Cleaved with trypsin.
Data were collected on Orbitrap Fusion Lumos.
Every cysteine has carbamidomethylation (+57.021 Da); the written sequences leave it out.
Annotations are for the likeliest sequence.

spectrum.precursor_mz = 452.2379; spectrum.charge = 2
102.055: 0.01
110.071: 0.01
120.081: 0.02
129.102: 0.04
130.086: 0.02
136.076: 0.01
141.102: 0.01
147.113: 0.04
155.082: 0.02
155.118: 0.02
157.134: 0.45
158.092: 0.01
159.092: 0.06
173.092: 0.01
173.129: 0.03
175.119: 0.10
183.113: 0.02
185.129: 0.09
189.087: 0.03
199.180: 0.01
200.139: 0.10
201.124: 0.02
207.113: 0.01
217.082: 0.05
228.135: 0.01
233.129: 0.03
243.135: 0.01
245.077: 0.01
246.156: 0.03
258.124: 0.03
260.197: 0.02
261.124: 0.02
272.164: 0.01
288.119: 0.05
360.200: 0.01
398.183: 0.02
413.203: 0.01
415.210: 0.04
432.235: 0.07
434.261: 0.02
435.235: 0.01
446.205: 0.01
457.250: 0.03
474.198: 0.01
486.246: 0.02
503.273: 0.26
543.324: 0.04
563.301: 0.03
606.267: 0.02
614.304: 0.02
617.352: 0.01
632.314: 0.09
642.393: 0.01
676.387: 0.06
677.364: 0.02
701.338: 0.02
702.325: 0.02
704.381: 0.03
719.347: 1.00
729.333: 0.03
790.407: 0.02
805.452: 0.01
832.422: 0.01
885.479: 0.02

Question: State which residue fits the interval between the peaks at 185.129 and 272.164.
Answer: The distance between the peaks is 87.035, which fits the residue mass of serine (S), 87.032.

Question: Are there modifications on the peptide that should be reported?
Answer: No modification to report.

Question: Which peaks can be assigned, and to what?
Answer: 719.347 (y6), 157.134 (a2), 503.273 (y4), 175.119 (y1), 185.129 (b2), 632.314 (y5), 432.235 (y3), 159.092 (W immonium), 288.119 (internal SEA), 217.082 (internal SE), 415.210 (y3-NH3), 189.087 (internal SE-CO), 258.124 (internal AW), 246.156 (y2), 173.129 (internal IS-CO), 701.338 (y6-H2O), 183.113 (internal IS-H2O), 702.325 (y6-NH3), 614.304 (y5-H2O), 201.124 (internal IS), 486.246 (y4-NH3), 474.198 (internal SEAW), 158.092 (y1-NH3), 272.164 (b3), 102.055 (E immonium)

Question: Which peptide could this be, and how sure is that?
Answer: AISEAWAR (confidence 99%)

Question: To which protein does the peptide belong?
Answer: Tubulin/FtsZ 2-layer sandwich domain-containing protein (g.28699, A0A1B6EJZ0, Cuerna arida), residues 45 to 52.

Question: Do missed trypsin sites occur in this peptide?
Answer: No.